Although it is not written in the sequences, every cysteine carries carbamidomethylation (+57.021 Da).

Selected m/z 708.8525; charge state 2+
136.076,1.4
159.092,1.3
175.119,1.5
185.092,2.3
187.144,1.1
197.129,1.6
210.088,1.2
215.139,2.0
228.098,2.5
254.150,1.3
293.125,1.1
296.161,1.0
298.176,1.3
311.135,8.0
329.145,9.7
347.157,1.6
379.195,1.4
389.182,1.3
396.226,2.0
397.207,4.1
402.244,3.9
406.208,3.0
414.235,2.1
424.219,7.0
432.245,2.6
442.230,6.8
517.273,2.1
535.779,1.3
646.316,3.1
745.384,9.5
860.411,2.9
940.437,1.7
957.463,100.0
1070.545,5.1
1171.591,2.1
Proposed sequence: GSTTLPDVEDINR (confidence 99%)
Molecular formula: C58H97N17O24
Theoretical neutral mass: 1415.6892 Da
Matched intensity: 79%
Bond coverage: 9 of 12
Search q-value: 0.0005
Measured neutral mass: 1415.690 Da
Order taken from the database: G1-T3, I11-N12
Peak annotations:
m/z 175.119: y1
m/z 402.244: y3
m/z 517.273: y4
m/z 646.316: y5
m/z 745.384: y6
m/z 860.411: y7
m/z 957.463: y8
m/z 1070.545: y9
m/z 535.779: y9^2
m/z 1171.591: y10
m/z 347.157: b4
m/z 940.437: y8-NH3
m/z 228.098: b3-H2O
m/z 329.145: b4-H2O
m/z 442.230: b5-H2O
m/z 187.144: internal-TL-CO
m/z 197.129: internal-TL-H2O
m/z 215.139: internal-TL

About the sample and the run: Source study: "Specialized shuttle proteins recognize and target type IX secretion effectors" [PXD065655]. Biological source: Flavobacterium johnsoniae. The study asks which PorP/SprF-like shuttle proteins recognize Type B C-terminal domains (CTDs) of type IX secretion substrates in Flavobacterium johnsoniae. Strains producing sfGFP fused to various CTDs, or periplasmic sfGFP as a control, were cross-linked and anti-GFP pull-downs were analysed by label-free quantitative proteomics, with three biological replicates each injected three times. Recorded for this sample: strain: CJ1827 (streptomycin-resistant derivative of ATCC 17061); material: cell lysate; medium: Casitone Yeast Extract (CYE); extract: anti-GFP co-immunoprecipitation after DSSO cross-linking. The proteins were cleaved with trypsin. The peptides were measured on Q Exactive Plus. These are deconvoluted peaks, so an ion of higher charge, the precursor included, can appear at its 1+ m/z.